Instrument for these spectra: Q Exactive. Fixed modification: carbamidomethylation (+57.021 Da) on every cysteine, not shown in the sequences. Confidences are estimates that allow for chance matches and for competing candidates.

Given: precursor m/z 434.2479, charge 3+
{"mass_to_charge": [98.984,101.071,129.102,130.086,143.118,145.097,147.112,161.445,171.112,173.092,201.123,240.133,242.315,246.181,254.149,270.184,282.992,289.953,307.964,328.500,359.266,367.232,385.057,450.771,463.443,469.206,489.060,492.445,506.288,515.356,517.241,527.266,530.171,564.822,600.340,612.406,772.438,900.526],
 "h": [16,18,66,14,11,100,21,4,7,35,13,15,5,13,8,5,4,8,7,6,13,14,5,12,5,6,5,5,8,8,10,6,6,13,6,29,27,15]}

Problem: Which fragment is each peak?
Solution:
147.112  y(1)
246.181  y(2)
359.266  y(3)
515.356  y(5)
612.406  y(6)
772.438  y(7)
900.526  y(8)
450.771  y(8)^2
564.822  y(10)^2
600.340  y(11)^2
173.092  b(2)
129.102  y(1)-18
130.086  y(1)-17
506.288  y(9)-18^2
254.149  b(3)-18
145.097  a(2)
143.118  internal-AV-28
171.112  internal-AV
270.184  internal-GVL
367.232  internal-PGVL
517.241  internal-VEKC

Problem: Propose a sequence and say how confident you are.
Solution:
#1 TAVEKCPGVLVK (near certain)

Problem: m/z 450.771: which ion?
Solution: m/z 450.771 = y(8)^2; the last 8 residues (KCPGVLVK), charge 2+.